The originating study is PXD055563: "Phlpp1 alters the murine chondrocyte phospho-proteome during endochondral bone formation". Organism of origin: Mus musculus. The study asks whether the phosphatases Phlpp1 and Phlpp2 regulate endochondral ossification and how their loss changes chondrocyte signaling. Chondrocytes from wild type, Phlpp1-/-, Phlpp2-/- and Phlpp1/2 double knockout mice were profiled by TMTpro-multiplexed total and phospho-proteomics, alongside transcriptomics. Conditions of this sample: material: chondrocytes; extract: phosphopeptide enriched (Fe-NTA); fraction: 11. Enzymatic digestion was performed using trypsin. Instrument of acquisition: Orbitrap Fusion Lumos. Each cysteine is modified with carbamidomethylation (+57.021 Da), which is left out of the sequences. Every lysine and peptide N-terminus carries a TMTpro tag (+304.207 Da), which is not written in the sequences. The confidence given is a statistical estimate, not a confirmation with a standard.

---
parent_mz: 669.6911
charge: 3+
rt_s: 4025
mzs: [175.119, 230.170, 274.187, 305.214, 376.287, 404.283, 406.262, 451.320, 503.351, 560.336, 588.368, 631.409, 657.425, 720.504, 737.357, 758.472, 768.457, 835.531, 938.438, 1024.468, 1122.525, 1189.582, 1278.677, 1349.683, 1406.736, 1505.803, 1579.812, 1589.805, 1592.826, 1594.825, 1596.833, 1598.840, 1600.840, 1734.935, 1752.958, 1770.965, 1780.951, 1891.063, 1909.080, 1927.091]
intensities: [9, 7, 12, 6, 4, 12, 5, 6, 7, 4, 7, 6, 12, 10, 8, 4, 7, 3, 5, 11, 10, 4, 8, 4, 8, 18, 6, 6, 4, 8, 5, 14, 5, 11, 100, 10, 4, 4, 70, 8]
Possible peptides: {"VVQMS(ph)NEDIKR": "confident, 99%"}
Chemical formula: C70[13C]14H146N19[15N]4O28PS
Protein: Ephrin type-A receptor 2 (Epha2, Q03145)
Position in protein: 937-947
Precursor neutral mass: 2006.051 Da
Stretches of unproven order: M4-E7, I9-K10
Fragment matches:
| m/z | ion |
|---|---|
| 1505.803 | y10-H3PO4 |
| 404.283 | b1 |
| 720.504 | y3 |
| 175.119 | y1 |
| 1278.677 | y8-H3PO4 |
| 1406.736 | y9-H3PO4 |
| 503.351 | b2 |
| 305.214 | whole tag |
| 631.409 | b3 |
| 376.287 | a1 |
| 1189.582 | b8-H3PO4 |
| 835.531 | y4 |